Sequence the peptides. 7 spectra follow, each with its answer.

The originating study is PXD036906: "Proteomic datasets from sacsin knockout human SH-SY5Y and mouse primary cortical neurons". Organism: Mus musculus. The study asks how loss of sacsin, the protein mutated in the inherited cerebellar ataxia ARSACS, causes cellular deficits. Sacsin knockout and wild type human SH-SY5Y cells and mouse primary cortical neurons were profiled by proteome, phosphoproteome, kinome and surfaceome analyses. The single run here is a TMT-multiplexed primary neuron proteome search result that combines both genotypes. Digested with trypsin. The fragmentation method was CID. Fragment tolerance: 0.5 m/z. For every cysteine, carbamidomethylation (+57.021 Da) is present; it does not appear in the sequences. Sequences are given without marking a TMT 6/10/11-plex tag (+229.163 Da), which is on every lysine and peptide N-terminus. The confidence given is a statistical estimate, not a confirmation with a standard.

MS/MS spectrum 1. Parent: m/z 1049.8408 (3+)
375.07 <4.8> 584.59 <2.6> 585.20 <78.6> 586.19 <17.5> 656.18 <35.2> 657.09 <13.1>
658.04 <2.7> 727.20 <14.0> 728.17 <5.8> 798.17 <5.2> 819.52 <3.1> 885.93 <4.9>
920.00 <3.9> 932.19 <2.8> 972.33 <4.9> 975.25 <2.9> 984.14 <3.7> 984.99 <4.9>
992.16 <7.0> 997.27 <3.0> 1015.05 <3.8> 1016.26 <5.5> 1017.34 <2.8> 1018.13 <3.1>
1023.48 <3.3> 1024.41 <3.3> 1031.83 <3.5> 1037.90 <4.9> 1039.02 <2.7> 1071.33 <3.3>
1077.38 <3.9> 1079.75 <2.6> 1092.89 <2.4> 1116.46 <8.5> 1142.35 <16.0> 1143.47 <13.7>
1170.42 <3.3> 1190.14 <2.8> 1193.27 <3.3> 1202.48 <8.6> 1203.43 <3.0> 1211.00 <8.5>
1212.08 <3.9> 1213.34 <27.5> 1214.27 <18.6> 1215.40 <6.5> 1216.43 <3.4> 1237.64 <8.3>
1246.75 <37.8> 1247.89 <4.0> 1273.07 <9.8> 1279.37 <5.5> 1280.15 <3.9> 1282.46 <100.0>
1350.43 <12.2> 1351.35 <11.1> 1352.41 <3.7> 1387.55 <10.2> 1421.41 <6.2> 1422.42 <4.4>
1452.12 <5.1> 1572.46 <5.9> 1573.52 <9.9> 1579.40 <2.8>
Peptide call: DNFGSSFSAAPYVSSDGLGSSSAAAPLEAR, probability 0.90
Explained intensity: 73%; Bonds covered: 11 of 29; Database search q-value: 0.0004; Neutral mass: 3146.501 Da
Labelled peaks: 375.07 [y3] | 585.20 [y5] | 656.18 [y6] | 727.20 [y7] | 798.17 [y8] | 972.33 [y10] | 1116.46 [y12] | 1071.33 [b8] | 1142.35 [b9] | 1213.34 [b10] | 1572.46 [b13] | 1016.26 [b18^2] | 1211.00 [b23^2] | 1246.75 [b24^2] | 1282.46 [b25^2] | 1387.55 [b27^2] | 1237.64 [b24-H2O^2] | 1273.07 [b25-H2O^2] | 1202.48 [b23-NH3^2 or b23-H2O^2] | 586.19 [y5 13C] | 657.09 [y6 13C] | 728.17 [y7 13C] | 1143.47 [b9 13C] | 1214.27 [b10 13C]

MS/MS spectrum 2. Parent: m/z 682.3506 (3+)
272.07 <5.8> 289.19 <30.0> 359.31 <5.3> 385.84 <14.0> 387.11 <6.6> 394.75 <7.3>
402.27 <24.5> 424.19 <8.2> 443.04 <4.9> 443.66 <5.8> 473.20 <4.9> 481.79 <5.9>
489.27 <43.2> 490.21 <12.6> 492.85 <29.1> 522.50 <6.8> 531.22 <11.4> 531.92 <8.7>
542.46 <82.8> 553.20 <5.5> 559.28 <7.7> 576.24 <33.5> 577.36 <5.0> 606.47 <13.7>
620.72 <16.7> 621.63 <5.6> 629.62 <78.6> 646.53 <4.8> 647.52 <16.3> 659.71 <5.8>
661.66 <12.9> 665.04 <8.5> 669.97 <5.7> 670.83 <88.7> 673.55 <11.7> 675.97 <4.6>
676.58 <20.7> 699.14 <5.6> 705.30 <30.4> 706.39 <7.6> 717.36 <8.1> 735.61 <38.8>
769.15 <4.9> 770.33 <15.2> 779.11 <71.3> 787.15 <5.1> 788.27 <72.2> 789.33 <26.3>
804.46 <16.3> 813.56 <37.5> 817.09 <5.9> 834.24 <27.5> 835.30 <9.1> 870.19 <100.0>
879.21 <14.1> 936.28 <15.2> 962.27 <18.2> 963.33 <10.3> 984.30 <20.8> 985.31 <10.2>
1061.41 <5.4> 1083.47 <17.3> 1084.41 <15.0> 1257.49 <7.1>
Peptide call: EAEASAPVVQEESSINR, probability 0.99
Explained intensity: 84%; Bonds covered: 11 of 16; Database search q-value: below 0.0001; Neutral mass: 2044.030 Da
Labelled peaks: 289.19 [y2] | 402.27 [y3] | 489.27 [y4] | 576.24 [y5] | 705.30 [y6] | 834.24 [y7] | 962.27 [y8] | 481.79 [y8^2] | 1061.41 [y9] | 1257.49 [y11] | 629.62 [y11^2] | 665.04 [y12^2] | 717.36 [b5] | 788.27 [b6] | 984.30 [b8] | 492.85 [b8^2] | 1083.47 [b9] | 542.46 [b9^2] | 606.47 [b10^2] | 670.83 [b11^2] | 735.61 [b12^2] | 779.11 [b13^2] | 879.21 [b15^2] | 936.28 [b16^2] | 272.07 [y2-NH3] | 661.66 [b11-H2O^2] | 813.56 [b14-H2O^2] | 870.19 [b15-H2O^2] | 531.22 [y9^2 or a3] | 676.58 [precursor-H2O^3] | 490.21 [y4 13C] | 577.36 [y5 13C] | 706.39 [y6 13C] | 789.33 [b6 13C] | 835.30 [y7 13C] | 963.33 [y8 13C] | 985.31 [b8 13C] | 1084.41 [b9 13C]

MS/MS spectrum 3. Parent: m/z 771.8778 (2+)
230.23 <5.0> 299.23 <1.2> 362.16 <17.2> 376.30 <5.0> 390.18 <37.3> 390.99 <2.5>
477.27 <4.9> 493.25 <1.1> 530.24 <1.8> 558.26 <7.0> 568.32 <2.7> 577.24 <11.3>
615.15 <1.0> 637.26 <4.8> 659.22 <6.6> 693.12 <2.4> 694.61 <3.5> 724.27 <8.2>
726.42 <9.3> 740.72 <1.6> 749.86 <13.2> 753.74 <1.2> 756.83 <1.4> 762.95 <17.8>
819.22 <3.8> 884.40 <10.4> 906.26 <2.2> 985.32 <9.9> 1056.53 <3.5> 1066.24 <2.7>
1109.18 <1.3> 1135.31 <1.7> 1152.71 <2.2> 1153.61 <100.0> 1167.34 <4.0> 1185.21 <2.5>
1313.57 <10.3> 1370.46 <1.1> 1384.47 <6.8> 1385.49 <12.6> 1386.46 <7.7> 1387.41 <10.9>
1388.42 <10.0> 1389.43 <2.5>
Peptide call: CPATCSCTK, probability 0.99
Explained intensity: 70%; Bonds covered: 8 of 8; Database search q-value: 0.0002; Neutral mass: 1541.741 Da
Labelled peaks: 376.30 [y1] | 477.27 [y2] | 637.26 [y3] | 724.27 [y4] | 884.40 [y5] | 985.32 [y6] | 1056.53 [y7] | 1153.61 [y8] | 577.24 [y8^2] | 390.18 [b1] | 558.26 [b3] | 659.22 [b4] | 819.22 [b5] | 906.26 [b6] | 1066.24 [b7] | 1167.34 [b8] | 568.32 [y8-H2O^2] | 362.16 [a1] | 530.24 [a3] | 762.95 [precursor-H2O^2] | 390.99 [b1 13C]

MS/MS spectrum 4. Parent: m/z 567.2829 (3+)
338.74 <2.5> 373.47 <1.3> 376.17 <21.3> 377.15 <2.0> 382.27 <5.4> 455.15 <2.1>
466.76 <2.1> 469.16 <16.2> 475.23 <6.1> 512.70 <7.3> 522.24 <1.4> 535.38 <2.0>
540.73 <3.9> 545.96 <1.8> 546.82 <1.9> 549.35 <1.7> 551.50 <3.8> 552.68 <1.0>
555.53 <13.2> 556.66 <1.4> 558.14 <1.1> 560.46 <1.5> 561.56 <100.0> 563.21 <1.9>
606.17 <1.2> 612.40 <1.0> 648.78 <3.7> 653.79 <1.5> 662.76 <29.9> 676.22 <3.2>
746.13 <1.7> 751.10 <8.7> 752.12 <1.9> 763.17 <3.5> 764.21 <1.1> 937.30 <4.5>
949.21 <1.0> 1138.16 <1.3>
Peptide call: M(ox)DCVWSNWK, probability 0.99
Explained intensity: 79%; Bonds covered: 4 of 8; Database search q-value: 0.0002; Neutral mass: 1698.827 Da
Labelled peaks: 376.17 [y1] | 676.22 [y3] | 338.74 [y3^2] | 763.17 [y4] | 382.27 [y4^2] | 475.23 [y5^2] | 751.10 [b4] | 937.30 [b5] | 469.16 [b5^2] | 512.70 [b6^2] | 662.76 [b8^2 or y8^2] | 561.56 [precursor-H2O^3] | 752.12 [b4 13C] | 764.21 [y4 13C]

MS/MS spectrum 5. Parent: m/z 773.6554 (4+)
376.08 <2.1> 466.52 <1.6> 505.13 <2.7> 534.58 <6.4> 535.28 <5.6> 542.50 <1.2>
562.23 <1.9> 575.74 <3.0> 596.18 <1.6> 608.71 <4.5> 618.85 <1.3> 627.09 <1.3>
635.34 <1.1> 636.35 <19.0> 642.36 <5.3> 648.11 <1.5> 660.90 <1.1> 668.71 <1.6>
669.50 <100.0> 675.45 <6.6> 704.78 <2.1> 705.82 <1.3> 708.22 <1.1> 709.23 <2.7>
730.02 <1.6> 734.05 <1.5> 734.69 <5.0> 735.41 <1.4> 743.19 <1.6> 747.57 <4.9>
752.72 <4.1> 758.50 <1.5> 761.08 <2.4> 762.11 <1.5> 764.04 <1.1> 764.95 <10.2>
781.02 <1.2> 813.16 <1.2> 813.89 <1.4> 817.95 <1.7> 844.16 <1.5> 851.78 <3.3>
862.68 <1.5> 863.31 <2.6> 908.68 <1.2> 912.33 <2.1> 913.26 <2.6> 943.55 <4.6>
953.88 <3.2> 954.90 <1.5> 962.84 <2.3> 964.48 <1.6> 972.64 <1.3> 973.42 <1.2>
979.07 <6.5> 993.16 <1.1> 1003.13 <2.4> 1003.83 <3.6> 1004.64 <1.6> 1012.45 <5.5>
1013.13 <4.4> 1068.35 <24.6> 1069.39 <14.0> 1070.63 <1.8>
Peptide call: ETAHSVLGSDANDVVVTVPFDFGEK, probability 0.90
Explained intensity: 18%; Bonds covered: 6 of 24; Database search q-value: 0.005; Neutral mass: 3090.592 Da
Labelled peaks: 376.08 [y1] | 505.13 [y2] | 709.23 [y4] | 1068.35 [y7] | 912.33 [b16^2] | 962.84 [b17^2] | 1012.45 [b18^2] | 1069.39 [y7 13C]

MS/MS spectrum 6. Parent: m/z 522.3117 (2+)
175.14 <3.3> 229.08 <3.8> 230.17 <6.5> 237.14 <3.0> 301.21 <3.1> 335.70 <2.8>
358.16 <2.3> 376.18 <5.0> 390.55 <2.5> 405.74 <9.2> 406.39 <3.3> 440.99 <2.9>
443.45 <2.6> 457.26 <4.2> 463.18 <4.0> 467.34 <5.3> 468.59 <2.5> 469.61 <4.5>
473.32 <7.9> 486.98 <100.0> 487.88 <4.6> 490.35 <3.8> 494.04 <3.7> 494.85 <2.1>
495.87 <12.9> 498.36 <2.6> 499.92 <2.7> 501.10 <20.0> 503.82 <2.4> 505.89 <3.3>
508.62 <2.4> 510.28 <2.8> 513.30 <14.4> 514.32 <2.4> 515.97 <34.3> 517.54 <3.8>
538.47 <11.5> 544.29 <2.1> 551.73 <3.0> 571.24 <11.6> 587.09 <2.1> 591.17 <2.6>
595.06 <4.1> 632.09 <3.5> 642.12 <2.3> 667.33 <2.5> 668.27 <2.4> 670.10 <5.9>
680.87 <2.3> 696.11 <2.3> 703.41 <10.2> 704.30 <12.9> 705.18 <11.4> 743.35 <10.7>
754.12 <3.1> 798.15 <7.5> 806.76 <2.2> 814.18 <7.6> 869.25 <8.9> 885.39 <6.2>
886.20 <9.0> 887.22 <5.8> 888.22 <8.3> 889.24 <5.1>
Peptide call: AGVNVQAR, probability 0.90
Explained intensity: 13%; Bonds covered: 5 of 7; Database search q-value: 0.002; Neutral mass: 1042.609 Da
Labelled peaks: 175.14 [y1] | 587.09 [y5] | 743.35 [y7] | 301.21 [b1] | 358.16 [b2] | 457.26 [b3] | 571.24 [b4] | 869.25 [b7] | 513.30 [precursor-H2O^2]

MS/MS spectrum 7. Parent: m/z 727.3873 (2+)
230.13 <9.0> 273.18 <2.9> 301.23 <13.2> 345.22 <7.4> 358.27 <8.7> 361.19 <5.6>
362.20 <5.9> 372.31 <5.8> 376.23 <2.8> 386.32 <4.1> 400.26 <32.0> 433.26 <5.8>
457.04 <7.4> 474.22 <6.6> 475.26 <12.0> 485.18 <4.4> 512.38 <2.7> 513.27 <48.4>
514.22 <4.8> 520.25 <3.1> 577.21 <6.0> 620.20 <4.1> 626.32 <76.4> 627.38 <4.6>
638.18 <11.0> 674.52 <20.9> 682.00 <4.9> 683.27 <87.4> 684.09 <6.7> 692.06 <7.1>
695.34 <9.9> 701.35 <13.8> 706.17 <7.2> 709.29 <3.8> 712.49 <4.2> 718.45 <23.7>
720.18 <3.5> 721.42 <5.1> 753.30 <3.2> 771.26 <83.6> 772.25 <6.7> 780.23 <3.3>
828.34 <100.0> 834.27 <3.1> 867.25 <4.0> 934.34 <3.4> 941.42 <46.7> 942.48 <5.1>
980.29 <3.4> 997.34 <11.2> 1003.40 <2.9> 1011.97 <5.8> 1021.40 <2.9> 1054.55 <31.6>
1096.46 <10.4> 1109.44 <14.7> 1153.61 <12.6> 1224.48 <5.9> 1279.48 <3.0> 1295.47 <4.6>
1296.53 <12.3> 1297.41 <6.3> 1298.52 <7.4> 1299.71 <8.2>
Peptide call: QVYSCLEGLR, probability 0.90
Explained intensity: 11%; Bonds covered: 7 of 9; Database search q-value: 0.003; Neutral mass: 1452.760 Da
Labelled peaks: 345.22 [y3] | 474.22 [y4] | 834.27 [y7] | 997.34 [y8] | 1096.46 [y9] | 358.27 [b1] | 620.20 [b3] | 867.25 [b5] | 1109.44 [b7] | 1279.48 [b9] | 718.45 [precursor-H2O^2]